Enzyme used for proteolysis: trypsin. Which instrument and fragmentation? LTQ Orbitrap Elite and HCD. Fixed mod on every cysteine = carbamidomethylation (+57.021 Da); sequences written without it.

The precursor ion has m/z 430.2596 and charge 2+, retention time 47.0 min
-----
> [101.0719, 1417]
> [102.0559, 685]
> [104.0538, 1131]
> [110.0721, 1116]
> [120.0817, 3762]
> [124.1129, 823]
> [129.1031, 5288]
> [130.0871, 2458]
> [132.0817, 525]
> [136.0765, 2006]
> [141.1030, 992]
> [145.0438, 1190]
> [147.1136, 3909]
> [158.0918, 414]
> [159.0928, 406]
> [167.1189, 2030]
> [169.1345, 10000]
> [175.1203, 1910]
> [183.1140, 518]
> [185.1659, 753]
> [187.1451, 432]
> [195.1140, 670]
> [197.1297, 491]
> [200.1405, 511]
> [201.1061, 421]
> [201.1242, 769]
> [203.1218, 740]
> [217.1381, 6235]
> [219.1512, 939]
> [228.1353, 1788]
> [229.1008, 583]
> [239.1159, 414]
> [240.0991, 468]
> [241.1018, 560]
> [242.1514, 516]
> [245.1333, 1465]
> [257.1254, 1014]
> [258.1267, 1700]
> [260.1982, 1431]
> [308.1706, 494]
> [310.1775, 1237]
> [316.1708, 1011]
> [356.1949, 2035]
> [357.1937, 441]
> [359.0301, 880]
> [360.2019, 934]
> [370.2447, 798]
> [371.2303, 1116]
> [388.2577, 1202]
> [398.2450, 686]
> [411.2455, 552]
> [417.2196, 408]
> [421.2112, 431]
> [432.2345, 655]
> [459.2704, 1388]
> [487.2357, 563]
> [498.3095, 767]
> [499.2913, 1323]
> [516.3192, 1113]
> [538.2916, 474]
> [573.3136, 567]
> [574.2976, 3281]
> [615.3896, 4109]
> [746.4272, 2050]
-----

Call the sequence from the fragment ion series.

Precursor record: m/z 430.2596 | charge 2+ | neutral mass 858.505 Da.

y ions read from the C-terminal end; the starting point is water plus a proton (19.018):
y1 147.1136: +128.0958 = K
y2 260.1982: +113.0846 = L/I
y3 388.2577: +128.0595 = Q
y4 516.3192: +128.0615 = Q
y5 615.3896: +99.0704 = V
y6 746.4272: +131.0376 = M
Step from the last y ion to MH+: 113.08 = L/I

Peptide: LMVQQLK | calculated mass: 858.500 Da. The mass differences alone cannot distinguish L from I.

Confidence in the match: secure, 99%
Fragment ions:
y1: 147.1136
y2: 260.1982
y3: 388.2577
y4: 516.3192
y5: 615.3896
y6: 746.4272
b2: 245.1333
y1-H2O: 129.1031
y1-NH3: 130.0871
y3-H2O: 370.2447
y3-NH3: 371.2303
y4-H2O: 498.3095
y4-NH3: 499.2913
a2: 217.1381
internal VQQ: 356.1949
internal MVQQ: 487.2357
imm Q: 101.0719
imm M: 104.0538